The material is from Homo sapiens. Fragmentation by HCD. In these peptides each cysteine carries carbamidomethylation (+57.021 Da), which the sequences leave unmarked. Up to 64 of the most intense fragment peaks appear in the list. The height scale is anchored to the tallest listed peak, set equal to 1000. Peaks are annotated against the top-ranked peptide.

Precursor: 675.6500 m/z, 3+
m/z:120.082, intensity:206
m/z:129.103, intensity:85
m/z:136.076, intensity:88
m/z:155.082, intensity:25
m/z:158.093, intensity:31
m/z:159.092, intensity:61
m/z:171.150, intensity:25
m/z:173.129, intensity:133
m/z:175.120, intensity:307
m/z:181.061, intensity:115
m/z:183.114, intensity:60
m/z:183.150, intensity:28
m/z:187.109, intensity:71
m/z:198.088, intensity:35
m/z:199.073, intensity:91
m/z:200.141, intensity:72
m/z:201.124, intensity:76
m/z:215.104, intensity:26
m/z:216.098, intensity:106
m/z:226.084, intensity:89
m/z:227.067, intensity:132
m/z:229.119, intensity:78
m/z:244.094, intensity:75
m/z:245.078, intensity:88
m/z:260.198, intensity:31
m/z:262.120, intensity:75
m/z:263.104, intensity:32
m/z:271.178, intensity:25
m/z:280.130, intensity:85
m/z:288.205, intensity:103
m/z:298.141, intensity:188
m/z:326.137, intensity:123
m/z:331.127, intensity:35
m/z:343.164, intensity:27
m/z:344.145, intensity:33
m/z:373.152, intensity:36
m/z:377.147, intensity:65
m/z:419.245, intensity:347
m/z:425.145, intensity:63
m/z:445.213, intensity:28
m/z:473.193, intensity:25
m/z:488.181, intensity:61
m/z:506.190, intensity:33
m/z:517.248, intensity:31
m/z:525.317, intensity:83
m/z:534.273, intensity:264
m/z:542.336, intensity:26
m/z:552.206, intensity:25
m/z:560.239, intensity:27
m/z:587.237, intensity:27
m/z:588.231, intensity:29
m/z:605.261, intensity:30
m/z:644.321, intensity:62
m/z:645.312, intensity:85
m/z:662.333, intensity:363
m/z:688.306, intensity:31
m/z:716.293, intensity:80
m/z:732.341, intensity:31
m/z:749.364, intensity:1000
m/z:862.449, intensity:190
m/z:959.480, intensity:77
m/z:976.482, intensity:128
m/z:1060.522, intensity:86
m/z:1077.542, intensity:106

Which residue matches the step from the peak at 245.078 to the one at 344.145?
The distance between the peaks is 99.067, which fits the residue mass of valine (V), 99.068.

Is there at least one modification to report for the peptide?
None.

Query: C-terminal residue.
The residue is arginine (R).

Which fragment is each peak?
175.12: y1 +R
288.21: y2 +L
419.25: y3 +M
534.27: y4 +D
662.33: y5 +Q
749.36: y6 +S
862.45: y7 +L
1077.54: y9 +TN
245.08: b2 +ED
344.15: b3 +V
473.19: b4 +E
587.24: b5 +N
158.09: y1-NH3
271.18: y2-NH3
517.25: y4-NH3
644.32: y5-H2O
645.31: y5-NH3
732.34: y6-NH3
1060.52: y9-NH3
227.07: b2-H2O
326.14: b3-H2O
716.29: b6-H2O
173.13: int(VT-CO)
183.11: int(VT-H2O)
187.11: int(DV-CO)
198.09: int(TN-H2O)
201.12: int(VT)
215.10: int(DV)
216.10: int(TN)
226.08: int(EN-H2O)
229.12: int(VE)
244.09: int(EN)
262.12: int(NF)
263.10: int(FD)
331.13: int(SQD)
343.16: int(VEN)
377.15: int(NFD)
506.19: int(ENFD)
120.08: immonium F

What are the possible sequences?
EDVENFDVTNLSQDMLR, 99%